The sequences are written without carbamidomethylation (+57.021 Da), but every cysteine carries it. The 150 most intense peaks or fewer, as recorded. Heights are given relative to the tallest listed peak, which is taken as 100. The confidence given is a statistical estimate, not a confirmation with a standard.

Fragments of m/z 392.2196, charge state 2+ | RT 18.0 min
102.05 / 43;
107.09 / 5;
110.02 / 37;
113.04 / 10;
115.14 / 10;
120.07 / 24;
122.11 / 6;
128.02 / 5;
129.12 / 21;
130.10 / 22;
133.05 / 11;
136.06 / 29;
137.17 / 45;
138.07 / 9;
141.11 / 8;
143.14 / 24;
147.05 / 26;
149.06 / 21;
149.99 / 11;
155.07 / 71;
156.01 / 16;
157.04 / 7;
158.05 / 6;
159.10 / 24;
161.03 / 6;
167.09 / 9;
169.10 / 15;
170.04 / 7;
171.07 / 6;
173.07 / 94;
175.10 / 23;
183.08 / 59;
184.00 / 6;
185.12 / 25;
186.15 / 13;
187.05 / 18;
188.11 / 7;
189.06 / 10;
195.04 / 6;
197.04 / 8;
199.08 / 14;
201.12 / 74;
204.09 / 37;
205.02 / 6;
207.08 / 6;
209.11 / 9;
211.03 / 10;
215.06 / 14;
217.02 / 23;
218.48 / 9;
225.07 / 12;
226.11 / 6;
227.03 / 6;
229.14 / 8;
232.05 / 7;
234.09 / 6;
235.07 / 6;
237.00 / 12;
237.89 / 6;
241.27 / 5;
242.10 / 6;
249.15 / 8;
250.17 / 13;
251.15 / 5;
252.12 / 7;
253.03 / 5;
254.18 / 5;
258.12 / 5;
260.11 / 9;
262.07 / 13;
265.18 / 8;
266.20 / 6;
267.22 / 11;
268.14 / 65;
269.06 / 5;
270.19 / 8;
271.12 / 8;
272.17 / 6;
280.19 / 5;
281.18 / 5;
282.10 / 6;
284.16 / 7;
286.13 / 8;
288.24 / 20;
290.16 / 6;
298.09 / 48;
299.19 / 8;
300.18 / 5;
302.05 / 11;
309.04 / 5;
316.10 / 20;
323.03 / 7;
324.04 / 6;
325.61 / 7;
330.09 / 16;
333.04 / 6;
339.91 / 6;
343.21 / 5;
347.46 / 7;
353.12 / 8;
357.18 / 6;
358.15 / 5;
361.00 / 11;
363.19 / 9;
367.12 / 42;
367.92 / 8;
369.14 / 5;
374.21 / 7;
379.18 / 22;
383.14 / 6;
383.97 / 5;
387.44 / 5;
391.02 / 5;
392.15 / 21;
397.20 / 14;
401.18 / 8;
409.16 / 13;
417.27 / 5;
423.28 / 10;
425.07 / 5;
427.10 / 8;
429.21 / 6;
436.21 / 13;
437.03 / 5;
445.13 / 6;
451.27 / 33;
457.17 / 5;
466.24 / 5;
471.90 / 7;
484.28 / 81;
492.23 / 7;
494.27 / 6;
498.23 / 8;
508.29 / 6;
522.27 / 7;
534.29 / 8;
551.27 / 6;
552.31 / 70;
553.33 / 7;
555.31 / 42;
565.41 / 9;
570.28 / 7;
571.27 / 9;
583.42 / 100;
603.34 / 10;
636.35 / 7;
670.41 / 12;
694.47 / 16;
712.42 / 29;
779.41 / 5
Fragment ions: 137.17 [y1-H2O+]; 155.07 [y1+]; 173.07 [a2+]; 183.08 [b2-H2O+]; 201.12 [b2+]; 250.17 [y2-H2O+]; 268.14 [y2+]; 397.20 [y3+]; 466.24 [y4-H2O+]; 484.28 [y4+]; 498.23 [b5-H2O+]; 583.42 [y5+]; 712.42 [y6+]
Sequences that fit: {"AEVSELK[Label:13C(6)15N(2)]": "firm"}
Molecular formula: C27[13C]6H58N6[15N]2O13; Calculated mass: 782.4265 Da; Error: -2.4 ppm; Observed mass: 782.425 Da

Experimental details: Taxon: Homo sapiens. The study maps the human mitochondrial TOM complex interactome and identifies TRABD as a new interactor. In this dataset, HEK293 cells were treated with TRABD siRNA or non-targeting siRNA, SILAC labelled, and lysates were mixed to measure the effect of TRABD knockdown on the cellular proteome, in four biological replicates with a label switch. Experimental condition: strain: HEK293 Flp-In T-REx; material: whole cell lysate; medium: SILAC DMEM high glucose with 10% dialyzed FBS; time: 72 h after siRNA transfection; silac mix: TRABD siRNA versus non-targeting siRNA. Protease for the digest: trypsin. Spectra were recorded on Orbitrap Ascend using HCD fragmentation. Expect fragment mass errors of up to 0.5 m/z.